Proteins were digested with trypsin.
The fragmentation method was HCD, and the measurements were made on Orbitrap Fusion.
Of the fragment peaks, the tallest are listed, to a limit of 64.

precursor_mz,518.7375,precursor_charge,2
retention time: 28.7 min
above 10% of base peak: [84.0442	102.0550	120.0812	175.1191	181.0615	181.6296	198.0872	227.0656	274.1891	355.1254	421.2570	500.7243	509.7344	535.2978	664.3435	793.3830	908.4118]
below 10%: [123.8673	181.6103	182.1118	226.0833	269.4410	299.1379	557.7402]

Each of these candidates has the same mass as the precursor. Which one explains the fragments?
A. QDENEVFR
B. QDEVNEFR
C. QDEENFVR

Selected: C, QDEENFVR.

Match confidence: confident
Peaks accounted for: 84.0442 immonium E-H2O; 102.0550 immonium E; 120.0812 immonium F; 175.1191 y1; 226.0833 b2-H2O; 227.0656 b2-NH3; 274.1891 y2; 355.1254 b3-H2O; 421.2570 y3; 509.7344 p-H2O(2+); 535.2978 y4; 664.3435 y5; 793.3830 y6; 908.4118 y7